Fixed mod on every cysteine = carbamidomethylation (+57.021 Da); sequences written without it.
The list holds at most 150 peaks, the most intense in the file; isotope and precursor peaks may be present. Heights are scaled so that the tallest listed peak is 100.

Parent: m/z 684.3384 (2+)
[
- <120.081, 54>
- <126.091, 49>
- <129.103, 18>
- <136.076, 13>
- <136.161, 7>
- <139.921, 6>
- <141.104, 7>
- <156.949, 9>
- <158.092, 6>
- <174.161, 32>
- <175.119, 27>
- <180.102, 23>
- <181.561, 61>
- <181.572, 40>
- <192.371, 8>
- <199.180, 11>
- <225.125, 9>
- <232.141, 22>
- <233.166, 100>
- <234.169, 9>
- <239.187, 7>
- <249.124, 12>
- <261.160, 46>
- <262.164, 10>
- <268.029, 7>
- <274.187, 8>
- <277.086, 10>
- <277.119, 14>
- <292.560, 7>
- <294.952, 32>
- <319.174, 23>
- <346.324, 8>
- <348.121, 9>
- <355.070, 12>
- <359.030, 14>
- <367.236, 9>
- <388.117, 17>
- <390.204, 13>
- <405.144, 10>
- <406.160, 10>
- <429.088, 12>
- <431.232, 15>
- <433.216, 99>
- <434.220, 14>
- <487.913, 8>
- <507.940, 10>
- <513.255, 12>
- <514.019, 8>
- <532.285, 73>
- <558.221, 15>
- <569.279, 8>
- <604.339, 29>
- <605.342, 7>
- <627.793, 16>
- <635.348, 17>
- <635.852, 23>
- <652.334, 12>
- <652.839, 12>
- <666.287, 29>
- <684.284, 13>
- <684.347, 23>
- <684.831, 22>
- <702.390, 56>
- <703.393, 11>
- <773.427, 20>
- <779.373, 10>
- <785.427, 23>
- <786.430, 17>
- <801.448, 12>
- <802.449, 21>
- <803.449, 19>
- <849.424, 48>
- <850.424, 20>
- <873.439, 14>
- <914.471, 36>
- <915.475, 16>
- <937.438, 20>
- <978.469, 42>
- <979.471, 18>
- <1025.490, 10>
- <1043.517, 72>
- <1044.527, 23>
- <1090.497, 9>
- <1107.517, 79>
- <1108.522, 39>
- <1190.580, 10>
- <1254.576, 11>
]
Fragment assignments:
m/z 120.081: imm. F
m/z 126.091: imm. K(ac)-17
m/z 158.092: y(1)-17
m/z 175.119: y(1)
m/z 232.141: y(2)
m/z 233.166: a(2)
m/z 234.169: a(2) iso1
m/z 249.124: internal FE-28
m/z 261.160: b(2)
m/z 262.164: b(2) iso1
m/z 277.086: internal EM(ox)
m/z 277.119: internal FE
m/z 319.174: y(3)
m/z 390.204: b(3)
m/z 406.160: internal FEE
m/z 433.216: y(4)
m/z 434.220: y(4) iso1
m/z 532.285: y(5)
m/z 627.793: y(10)^2
m/z 652.334: parent-64^2
m/z 652.839: parent-64^2 iso1
m/z 666.287: b(5)
m/z 702.390: y(6)
m/z 703.393: y(6) iso1
m/z 785.427: y(7)-64
m/z 786.430: y(7)-64 iso1
m/z 849.424: y(7)
m/z 850.424: y(7) iso1
m/z 914.471: y(8)-64
m/z 915.475: y(8)-64 iso1
m/z 978.469: y(8)
m/z 979.471: y(8) iso1
m/z 1043.517: y(9)-64
m/z 1044.527: y(9)-64 iso1
m/z 1107.517: y(9)
m/z 1108.522: y(9) iso1
m/z 1190.580: y(10)-64
m/z 1254.576: y(10)
Proposed peptides:
1) LFEEM(ox)K(ac)VNSGR - 0.99
PTMs: oxidation on M5 and acetylation on K6
Molecular formula: C58H94N16O20S
Monoisotopic mass: 1366.6551 Da
Explained intensity: 61%
Bond coverage: 10 of 10
Protein: Protein CBP3, mitochondrial (CBP3, P21560)
Observed mass: 1366.662 Da
Residues whose order the peaks leave open: none

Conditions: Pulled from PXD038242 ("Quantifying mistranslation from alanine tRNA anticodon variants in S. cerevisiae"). Source species: Saccharomyces cerevisiae. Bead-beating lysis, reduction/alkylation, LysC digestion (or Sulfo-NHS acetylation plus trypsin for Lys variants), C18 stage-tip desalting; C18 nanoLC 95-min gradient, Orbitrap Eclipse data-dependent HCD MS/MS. Experimental condition: material: cells; medium: medium lacking leucine and uracil. Protein digestion was performed with trypsin. Acquisition: HCD on Orbitrap Eclipse.